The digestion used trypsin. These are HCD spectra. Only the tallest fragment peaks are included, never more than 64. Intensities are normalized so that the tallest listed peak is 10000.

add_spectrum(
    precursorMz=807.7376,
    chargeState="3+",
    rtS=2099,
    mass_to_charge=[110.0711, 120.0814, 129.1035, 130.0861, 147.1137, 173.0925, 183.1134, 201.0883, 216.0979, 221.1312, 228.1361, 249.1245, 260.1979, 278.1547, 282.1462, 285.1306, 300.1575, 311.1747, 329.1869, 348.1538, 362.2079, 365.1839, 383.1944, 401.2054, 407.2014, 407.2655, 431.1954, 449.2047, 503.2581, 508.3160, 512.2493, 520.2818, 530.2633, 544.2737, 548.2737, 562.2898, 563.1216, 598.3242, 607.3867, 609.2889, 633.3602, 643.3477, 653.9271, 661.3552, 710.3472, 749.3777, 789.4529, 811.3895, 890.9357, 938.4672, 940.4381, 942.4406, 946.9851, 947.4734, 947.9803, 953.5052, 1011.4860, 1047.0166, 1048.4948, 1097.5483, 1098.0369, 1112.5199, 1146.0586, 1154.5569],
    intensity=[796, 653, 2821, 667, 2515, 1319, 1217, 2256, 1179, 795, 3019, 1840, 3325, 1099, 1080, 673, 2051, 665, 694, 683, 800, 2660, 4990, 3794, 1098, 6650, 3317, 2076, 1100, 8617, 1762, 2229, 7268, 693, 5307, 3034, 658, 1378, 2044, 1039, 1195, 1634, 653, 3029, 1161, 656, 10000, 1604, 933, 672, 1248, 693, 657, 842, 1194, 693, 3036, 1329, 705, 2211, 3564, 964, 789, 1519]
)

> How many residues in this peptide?
The peptide is 22 residues long.

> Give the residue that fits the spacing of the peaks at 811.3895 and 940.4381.
A difference of 129.0486 is observed; it matches glutamate (E), residue mass 129.0426.

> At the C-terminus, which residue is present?
The residue is lysine (K).

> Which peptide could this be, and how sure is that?
INTAEIDRPEVATAETTTTEMK
Conf.: 99%

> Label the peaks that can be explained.
  129.1035 y1-H2O
  130.0861 y1-NH3
  147.1137 y1
  228.1361 b2
  278.1547 y2
  282.1462 int. EVA-H2O
  300.1575 int. EVA
  311.1747 b3-H2O
  329.1869 b3
  383.1944 b4-NH3
  401.2054 int. EVAT
  407.2014 y3
  512.2493 b5-NH3
  609.2889 y5
  710.3472 y6
  811.3895 y7
  938.4672 y17-NH3 2+
  940.4381 y8
  946.9851 y17 2+
  1011.4860 y9
  1047.0166 y19 2+
  1097.5483 y20 2+
  1112.5199 y10
  1146.0586 y21-NH3 2+
  1154.5569 y21 2+

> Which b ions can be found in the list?
b2 and b3.

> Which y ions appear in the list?
y1, y2, y3, y5, y6, y7, y8, y9, y10, y17, y19, y20 and y21.

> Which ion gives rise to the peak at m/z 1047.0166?
m/z 1047.0166 corresponds to y19 2+, i.e. the last 19 residues (AEIDRPEVATAETTTTEMK), charge 2+.